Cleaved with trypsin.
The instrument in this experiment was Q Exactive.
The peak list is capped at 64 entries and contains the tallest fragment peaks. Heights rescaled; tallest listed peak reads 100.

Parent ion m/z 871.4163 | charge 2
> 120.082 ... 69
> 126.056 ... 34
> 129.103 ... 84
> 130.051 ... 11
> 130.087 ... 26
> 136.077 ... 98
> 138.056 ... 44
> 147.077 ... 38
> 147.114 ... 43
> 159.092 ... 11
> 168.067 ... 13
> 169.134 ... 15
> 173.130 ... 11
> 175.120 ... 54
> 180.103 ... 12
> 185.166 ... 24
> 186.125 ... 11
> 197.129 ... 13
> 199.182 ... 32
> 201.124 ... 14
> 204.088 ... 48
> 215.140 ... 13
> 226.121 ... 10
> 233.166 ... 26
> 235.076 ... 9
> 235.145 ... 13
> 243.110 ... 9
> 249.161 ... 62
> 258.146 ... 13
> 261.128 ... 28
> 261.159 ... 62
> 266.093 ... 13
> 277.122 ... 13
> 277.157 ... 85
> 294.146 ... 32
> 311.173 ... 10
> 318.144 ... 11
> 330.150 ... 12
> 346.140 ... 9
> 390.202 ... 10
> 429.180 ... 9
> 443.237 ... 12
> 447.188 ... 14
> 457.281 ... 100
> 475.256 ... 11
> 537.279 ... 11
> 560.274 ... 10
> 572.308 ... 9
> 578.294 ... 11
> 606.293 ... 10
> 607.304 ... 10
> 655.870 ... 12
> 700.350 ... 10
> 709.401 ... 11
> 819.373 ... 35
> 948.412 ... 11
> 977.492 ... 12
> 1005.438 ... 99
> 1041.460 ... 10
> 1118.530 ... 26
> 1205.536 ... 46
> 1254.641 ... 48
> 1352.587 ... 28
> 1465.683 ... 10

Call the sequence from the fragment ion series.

With a charge of 2+, the precursor at m/z 871.4163 amounts to 1740.818 Da as a neutral molecule.

y fragments, read from the C-terminus, starting with one water and one proton (19.018):
y1 147.114: +128.096 = K
y2 261.159: +114.045 = N
y4 457.281: +196.122 = a gap consistent with P + V
y5 572.308: +115.027 = D
y7 819.373: +247.065 = a gap consistent with C(+57.02) + S
y8 948.412: +129.039 = E
y9 1005.438: +57.026 = G
y10 1118.530: +113.092 = L/I
y12 1352.587: +234.057 = a gap consistent with M(+15.99) + S
y13 1465.683: +113.096 = L/I
The whole peptide (MH+) lies 276.14 above the last y ion, matching a gap consistent with L/I + Y

b ladder, starting at 1.007 for a proton, read from the N-terminus:
b2 277.157: +276.150 = a gap consistent with L/I + Y
b4 537.279: +260.122 = a gap consistent with L/I + M(+15.99), or P + Y

Between the cleavages of b 537.279 and y 1352.587, by the precursor mass: 147.03 = M(+15.99)
Between the cleavages of b 537.279 and y 1118.530, by the precursor mass: 87.02 = S

From these steps alone: <gap 276.150>LM[Oxidation]SLGE<gap 247.065>D<gap 196.122>NK. Read L as L or I.

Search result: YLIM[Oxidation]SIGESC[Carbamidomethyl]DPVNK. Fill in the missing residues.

276.150 Da is YL, whose residues add up to 276.147.
247.065 Da is SC[Carbamidomethyl], whose residues add up to 247.063.
196.122 Da is PV, whose residues add up to 196.121.
Whole peptide: calculated 1740.806 Da, measured 1740.818.

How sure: confident
Fragment assignments:
y1-H2O 129.103
y1-NH3 130.087
imm(Y) 136.077
y1 147.114
int(PV-CO) 169.134
int(SI-CO) 173.130
int(PV) 197.129
int(SI) 201.124
int(M[Oxidation]S) 235.076
a2 249.161
int(SIG) 258.146
int(IM[Oxidation]) 261.128
y2 261.159
b2 277.157
int(PVN) 311.173
y4 457.281
b4 537.279
y5 572.308
y7 819.373
y8 948.412
y9 1005.438
y10 1118.530
y12 1352.587
y13 1465.683